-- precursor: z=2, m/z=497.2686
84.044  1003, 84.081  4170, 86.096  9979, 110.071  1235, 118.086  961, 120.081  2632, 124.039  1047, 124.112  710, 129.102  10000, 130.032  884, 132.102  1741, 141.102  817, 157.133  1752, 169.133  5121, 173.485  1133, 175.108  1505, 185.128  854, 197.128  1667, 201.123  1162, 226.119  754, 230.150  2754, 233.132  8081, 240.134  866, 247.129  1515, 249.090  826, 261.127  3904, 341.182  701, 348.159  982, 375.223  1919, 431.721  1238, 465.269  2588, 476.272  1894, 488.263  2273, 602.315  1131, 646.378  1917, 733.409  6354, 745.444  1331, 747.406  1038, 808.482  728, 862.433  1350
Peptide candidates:
- M[+15.9949]LSGLTKDL: very high
Chemical formula: C42H76N10O15S; Theoretical neutral mass: 992.5212 Da; Matched intensity: 62%; Bond coverage: 6 of 8; Source protein: Condensin complex subunit 2 (NCAPH, Q15003); Residues: 686-694
Identified fragments:
84.044  1003 "unassigned", 84.081  4170 "imm K-NH3", 86.096  9979 "imm L/I", 110.071  1235 "unassigned", 118.086  961 "unassigned", 120.081  2632 "unassigned", 124.039  1047 "unassigned", 124.112  710 "unassigned", 129.102  10000 "unassigned", 130.032  884 "unassigned", 132.102  1741 "y1", 141.102  817 "unassigned", 157.133  1752 "unassigned", 169.133  5121 "unassigned", 173.485  1133 "unassigned", 175.108  1505 "unassigned", 185.128  854 "unassigned", 197.128  1667 "b2-CH4SO", 201.123  1162 "internal LS", 226.119  754 "unassigned", 230.150  2754 "internal TK", 233.132  8081 "a2", 240.134  866 "unassigned", 247.129  1515 "y2", 249.090  826 "unassigned", 261.127  3904 "b2", 341.182  701 "b4-CH4SO", 348.159  982 "b3", 375.223  1919 "y3", 431.721  1238 "b8²⁺", 465.269  2588 "prec-CH4SO²⁺", 476.272  1894 "y4", 488.263  2273 "prec-H2O²⁺", 602.315  1131 "unassigned", 646.378  1917 "y6", 733.409  6354 "y7", 745.444  1331 "unassigned", 747.406  1038 "b7", 808.482  728 "unassigned", 862.433  1350 "b8"

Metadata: Organism of origin: Homo sapiens. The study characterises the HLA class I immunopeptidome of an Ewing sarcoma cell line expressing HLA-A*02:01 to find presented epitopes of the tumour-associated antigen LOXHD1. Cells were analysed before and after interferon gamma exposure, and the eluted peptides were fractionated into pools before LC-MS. Enzyme: none (no digestion step). The fragmentation method was HCD, and the measurements were made on Orbitrap Fusion.